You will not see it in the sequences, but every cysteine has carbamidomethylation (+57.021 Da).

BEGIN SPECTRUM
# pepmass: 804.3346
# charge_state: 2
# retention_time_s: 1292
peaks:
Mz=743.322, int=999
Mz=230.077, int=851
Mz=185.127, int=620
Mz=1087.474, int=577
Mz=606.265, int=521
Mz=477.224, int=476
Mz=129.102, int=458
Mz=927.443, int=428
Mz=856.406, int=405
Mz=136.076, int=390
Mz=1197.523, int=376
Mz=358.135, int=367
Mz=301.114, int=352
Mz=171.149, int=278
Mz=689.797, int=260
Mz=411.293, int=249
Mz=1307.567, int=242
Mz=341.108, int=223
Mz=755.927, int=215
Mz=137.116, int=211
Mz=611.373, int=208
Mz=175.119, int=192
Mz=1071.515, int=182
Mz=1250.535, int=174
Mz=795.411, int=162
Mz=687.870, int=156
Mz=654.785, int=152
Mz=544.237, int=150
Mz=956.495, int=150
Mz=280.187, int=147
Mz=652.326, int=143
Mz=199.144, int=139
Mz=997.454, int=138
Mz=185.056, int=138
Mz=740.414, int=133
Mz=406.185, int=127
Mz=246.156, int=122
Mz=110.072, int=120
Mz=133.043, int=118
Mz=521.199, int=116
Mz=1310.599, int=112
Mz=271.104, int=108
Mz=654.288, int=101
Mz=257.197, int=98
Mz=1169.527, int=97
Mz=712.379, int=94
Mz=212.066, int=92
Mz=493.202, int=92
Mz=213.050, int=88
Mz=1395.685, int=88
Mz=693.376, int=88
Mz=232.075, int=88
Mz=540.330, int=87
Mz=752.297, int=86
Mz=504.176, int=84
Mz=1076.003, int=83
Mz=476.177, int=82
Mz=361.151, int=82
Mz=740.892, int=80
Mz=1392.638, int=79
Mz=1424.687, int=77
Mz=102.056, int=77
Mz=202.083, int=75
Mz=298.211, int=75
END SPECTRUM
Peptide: DNAGYCALHEACAR
Estimated confidence: secure, 99%
Not ruled out: -
Modified residues: only the fixed ones
Formula: C64H98N22O23S2
Calculated monoisotopic mass: 1606.6617 Da
Precursor mass error: -4.4 ppm
Neutral mass: 1606.655 Da
Order not shown by the fragments: D1-N2
Fragment assignments:
102.056: imm E
110.072: imm H
133.043: imm C(cam)
136.076: imm Y
175.119: y1
185.127: internal-AL
202.083: a2
212.066: b2-H2O
213.050: b2-NH3
230.077: b2
232.075: internal-CA
246.156: y2
301.114: b3
341.108: b4-NH3
358.135: b4
406.185: y3
477.224: y4
493.202: a5
504.176: b5-NH3
521.199: b5
544.237: y9++
606.265: y5
654.288: y11++
654.785: y11++ iso1
689.797: y12++
743.322: y6
856.406: y7
927.443: y8
1087.474: y9
1250.535: y10
1307.567: y11

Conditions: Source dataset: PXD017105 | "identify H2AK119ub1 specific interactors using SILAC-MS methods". The sample was obtained from Homo sapiens. Enzyme: trypsin. Spectra were recorded on Q Exactive using HCD fragmentation.